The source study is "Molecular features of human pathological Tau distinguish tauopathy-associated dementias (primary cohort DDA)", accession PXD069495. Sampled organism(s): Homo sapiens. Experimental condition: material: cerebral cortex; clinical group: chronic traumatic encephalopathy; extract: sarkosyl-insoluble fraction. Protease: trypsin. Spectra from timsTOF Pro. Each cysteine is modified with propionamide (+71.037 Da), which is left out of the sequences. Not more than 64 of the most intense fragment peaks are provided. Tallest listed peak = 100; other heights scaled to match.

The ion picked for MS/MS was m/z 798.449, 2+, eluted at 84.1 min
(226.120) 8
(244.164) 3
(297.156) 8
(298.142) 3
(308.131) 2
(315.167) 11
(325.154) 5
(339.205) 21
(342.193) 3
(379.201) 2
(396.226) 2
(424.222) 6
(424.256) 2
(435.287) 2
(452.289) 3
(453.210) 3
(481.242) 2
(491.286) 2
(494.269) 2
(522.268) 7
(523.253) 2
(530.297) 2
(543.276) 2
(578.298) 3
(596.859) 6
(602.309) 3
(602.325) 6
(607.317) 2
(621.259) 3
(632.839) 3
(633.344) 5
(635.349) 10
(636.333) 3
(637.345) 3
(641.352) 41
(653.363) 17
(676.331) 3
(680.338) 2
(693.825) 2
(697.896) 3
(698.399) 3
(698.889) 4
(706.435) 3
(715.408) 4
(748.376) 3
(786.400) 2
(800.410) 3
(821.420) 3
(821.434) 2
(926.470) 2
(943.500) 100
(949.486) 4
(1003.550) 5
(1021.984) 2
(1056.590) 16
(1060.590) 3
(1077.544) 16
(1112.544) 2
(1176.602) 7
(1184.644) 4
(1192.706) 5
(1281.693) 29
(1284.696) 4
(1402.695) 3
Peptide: NSLPQIPMLNLEAR (90%)
Mods: none; Elemental formula: C69H118N20O21S; Species: Homo sapiens; Neutral mass: 1594.883 Da; Order taken from the database: N1-S2, P7-M8, N10-R14
Assigned peaks: 226.120 [int(PQ)], 297.156 [b3-H2O], 298.142 [b3-NH3], 315.167 [b3], 339.205 [int(LPQ)], 452.289 [int(LPQI)], 522.268 [b5-H2O], 523.253 [b5-NH3], 602.325 [y5], 632.839 [y11-NH3(2+)], 633.344 [y11-NH3(2+) M+1], 635.349 [b6-H2O], 636.333 [b6-NH3], 641.352 [y11(2+)], 653.363 [b6], 697.896 [y12(2+)], 698.399 [y12(2+) M+1], 715.408 [y6], 926.470 [y8-NH3], 943.500 [y8], 1056.590 [y9], 1184.644 [y10], 1281.693 [y11]